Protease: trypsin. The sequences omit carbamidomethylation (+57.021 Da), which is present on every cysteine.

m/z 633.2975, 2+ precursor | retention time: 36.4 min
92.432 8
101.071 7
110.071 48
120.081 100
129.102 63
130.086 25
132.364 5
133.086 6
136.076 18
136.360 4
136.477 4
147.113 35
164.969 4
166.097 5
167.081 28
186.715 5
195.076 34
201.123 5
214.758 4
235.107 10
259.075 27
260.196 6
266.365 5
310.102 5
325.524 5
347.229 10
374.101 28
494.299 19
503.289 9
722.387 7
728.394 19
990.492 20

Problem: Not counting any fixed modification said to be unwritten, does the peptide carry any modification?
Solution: The answer is yes: oxidation on M2.

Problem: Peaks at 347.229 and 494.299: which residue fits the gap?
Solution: Here the gap is 147.070, a match for phenylalanine (F) with its residue mass of 147.068.

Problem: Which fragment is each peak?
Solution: 147.113 is y1 +K; 260.196 is y2 +L; 347.229 is y3 +S; 494.299 is y4 +F; 728.394 is y6 +SF; 990.492 is y8 +DF; 129.102 is y1-H2O; 130.086 is y1-NH3; 259.075 is b2-NH3; 374.101 is b3-NH3; 101.071 is a1; 201.123 is internal SL; 235.107 is internal FS; 120.081 is imm F

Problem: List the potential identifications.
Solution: {"QM(ox)DFSFFSLK": "very strong, 99%"}